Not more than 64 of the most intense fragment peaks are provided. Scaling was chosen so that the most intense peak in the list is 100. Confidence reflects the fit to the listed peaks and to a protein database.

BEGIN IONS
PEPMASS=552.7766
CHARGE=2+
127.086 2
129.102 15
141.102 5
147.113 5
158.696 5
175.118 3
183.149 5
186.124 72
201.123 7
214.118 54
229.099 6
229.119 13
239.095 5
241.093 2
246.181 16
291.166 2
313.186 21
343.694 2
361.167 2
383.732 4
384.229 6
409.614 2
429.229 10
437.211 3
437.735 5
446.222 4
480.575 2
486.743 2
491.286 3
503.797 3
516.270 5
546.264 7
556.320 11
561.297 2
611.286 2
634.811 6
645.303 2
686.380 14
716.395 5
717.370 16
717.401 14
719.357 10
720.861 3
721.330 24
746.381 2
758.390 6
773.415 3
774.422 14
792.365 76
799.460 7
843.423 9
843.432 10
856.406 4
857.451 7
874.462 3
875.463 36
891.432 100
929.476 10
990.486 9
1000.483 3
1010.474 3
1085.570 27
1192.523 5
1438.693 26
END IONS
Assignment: NVVAC[Carbamidomethyl]ESIGR (confidence 0.99)
Elemental formula: C44H77N15O16S | Protein match: Large ribosomal subunit protein uL18m (MRPL18, Q9H0U6) | Position in protein: 121-130 | Organism: Homo sapiens | Order taken from the database: N1-V2, E6-G9
Matched peaks: y8 891.432 | y7 792.365 | a2 186.124 | b2 214.118 | y6 721.330 | b3 313.186 | internal SI 201.123 | y8(2+) 446.222 | y1 175.118 | y8-18(2+) 437.211 | y5 561.297 | y6(2+) 361.167

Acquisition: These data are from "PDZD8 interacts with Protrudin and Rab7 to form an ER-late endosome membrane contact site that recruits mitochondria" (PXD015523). The sample was sourced from Homo sapiens. Recorded for this sample: strain: HCT116; material: cells; treatment: DSP crosslinking; extract: immunoprecipitation, on-bead tryptic digest. Peptides were produced with trypsin as the protease. The instrument was Q Exactive Plus. The software merged each recognised isotope cluster into one peak at charge 1.